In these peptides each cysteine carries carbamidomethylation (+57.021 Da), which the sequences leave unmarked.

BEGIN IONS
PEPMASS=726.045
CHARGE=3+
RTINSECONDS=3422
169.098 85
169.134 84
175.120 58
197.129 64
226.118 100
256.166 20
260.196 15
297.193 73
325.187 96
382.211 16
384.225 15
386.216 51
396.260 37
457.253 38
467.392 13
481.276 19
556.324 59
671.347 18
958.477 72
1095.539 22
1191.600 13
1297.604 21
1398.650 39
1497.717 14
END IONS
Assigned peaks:
ion	m/z
y1 +R	175.120
y3 +PN	386.216
y4 +A	457.253
y5 +V	556.324
y6 +D	671.347
y9 +GMV	958.477
y10 +H	1095.539
y12 +SD	1297.604
y13 +T	1398.650
y14 +V	1497.717
b2 +VP	197.129
b4 +AG	325.187
b6 +VG	481.276
a2	169.134
a4	297.193
int PA	169.098
int PAG	226.118
int VGV	256.166
int VAPN	382.211
Possible peptides:
#1 VPAGVGVVVTSDHGMVDVAPNR	99%
Chemical formula: C93H154N28O30S
Cleavages seen: 13 of 21
Observed mass: 2175.113 Da

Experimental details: The sample is from Microbacterium sp. Recorded for this sample: strain: HG3. Digestion enzyme: trypsin. Source instrument: Q Exactive HF.